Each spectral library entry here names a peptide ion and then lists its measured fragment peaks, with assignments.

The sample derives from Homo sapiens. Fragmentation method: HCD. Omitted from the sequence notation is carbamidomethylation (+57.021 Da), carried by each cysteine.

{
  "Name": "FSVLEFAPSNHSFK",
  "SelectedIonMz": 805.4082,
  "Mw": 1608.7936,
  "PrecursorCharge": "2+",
  "mz_array": [110.072, 116.072, 120.075, 120.082, 120.087, 129.103, 130.087, 136.077, 136.426, 145.033, 147.113, 158.093, 175.120, 185.166, 187.109, 192.477, 201.127, 204.411, 207.114, 213.087, 213.160, 215.141, 217.099, 235.109, 237.125, 243.135, 255.022, 265.119, 271.146, 282.183, 284.011, 294.954, 300.193, 305.996, 312.963, 316.167, 332.111, 334.177, 342.203, 346.141, 381.217, 390.204, 411.228, 419.266, 429.240, 436.197, 445.210, 447.262, 455.965, 457.665, 465.962, 496.992, 509.915, 515.888, 518.277, 523.231, 558.294, 576.303, 613.446, 629.334, 632.313, 670.303, 678.936, 719.345, 720.897, 740.403, 741.341, 785.491, 787.515, 798.401, 799.378, 800.372, 816.401, 869.434, 870.408, 887.441, 1017.485, 1034.511, 1145.553, 1146.549, 1147.538, 1163.557, 1276.646, 1277.641, 1278.619],
  "intensity_array": [3, 2, 1, 17, 1, 4, 2, 4, 1, 3, 4, 2, 4, 8, 4, 2, 2, 2, 4, 3, 10, 3, 13, 19, 4, 17, 2, 3, 2, 4, 3, 4, 3, 3, 3, 59, 14, 22, 4, 3, 5, 9, 15, 8, 9, 4, 5, 8, 3, 3, 4, 3, 2, 3, 12, 4, 10, 4, 4, 3, 3, 2, 4, 4, 7, 4, 3, 9, 3, 10, 14, 3, 100, 3, 10, 44, 4, 56, 9, 10, 4, 38, 17, 17, 3],
  "assignment": ["imm(H)", "", "", "imm(F)", "", "y1-18", "y1-17", "", "", "", "y1", "", "", "int(VL-28)", "int(SV)", "", "", "", "a2", "", "int(VL)", "int(LE-28)", "b2-18", "b2", "", "int(LE)", "", "", "", "int(SVL-18)", "", "", "int(SVL)", "", "", "b3-18", "", "b3", "int(VLE)", "", "y3", "int(LEF)", "", "a4", "int(SVLE)", "int(PSNH)", "int(EFAP)", "b4", "", "", "", "", "", "", "y4", "int(PSNHS)", "b5-18", "b5", "", "", "y5", "", "", "y6", "", "", "", "", "", "y7-18", "y7-17", "", "y7", "y8-18", "y8-17", "y8", "y9-17", "y9", "y10-18", "y10-18 isotope", "", "y10", "y11", "y11 isotope", ""]
}
Estimated confidence: 0.99